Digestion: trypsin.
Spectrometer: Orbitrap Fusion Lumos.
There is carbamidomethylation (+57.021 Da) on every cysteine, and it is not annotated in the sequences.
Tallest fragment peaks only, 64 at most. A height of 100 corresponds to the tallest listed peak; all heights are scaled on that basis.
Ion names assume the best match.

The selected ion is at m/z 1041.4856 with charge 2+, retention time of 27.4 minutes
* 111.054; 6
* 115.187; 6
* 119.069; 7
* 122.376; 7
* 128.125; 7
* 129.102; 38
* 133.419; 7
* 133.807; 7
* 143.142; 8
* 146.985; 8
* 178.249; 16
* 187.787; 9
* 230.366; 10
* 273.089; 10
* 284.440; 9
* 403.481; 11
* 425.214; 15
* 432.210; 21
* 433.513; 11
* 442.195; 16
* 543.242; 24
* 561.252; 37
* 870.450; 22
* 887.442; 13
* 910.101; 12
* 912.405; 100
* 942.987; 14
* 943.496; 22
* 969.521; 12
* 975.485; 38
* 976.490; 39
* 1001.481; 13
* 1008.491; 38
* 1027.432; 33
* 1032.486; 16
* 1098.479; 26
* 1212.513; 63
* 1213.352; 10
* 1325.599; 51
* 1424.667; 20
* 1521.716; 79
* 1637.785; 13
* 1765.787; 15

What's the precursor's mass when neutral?
Result 2080.957 Da; calc: (m/z − 1.00728) × 2.

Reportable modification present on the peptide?
Yes. To be listed: deamidation on N11.

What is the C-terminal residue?
R, that is, arginine.

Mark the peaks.
425.214 [y3], 432.210 [b4], 543.242 [b5-H2O], 561.252 [b5], 870.450 [b8], 912.405 [y8], 1027.432 [y9], 1032.486 [precursor-H2O++], 1098.479 [y10], 1212.513 [y11], 1325.599 [y12], 1424.667 [y13], 1521.716 [y14], 1765.787 [y16]

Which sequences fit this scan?
1. TSKDEPVINAN[+0.9840]GTAEEYSR [firm]

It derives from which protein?
Outer membrane protein beta-barrel domain-containing protein (CTM62_09130, A0A2D3L8H4), residues 92 to 110 (other genes whose proteins hold it: 9).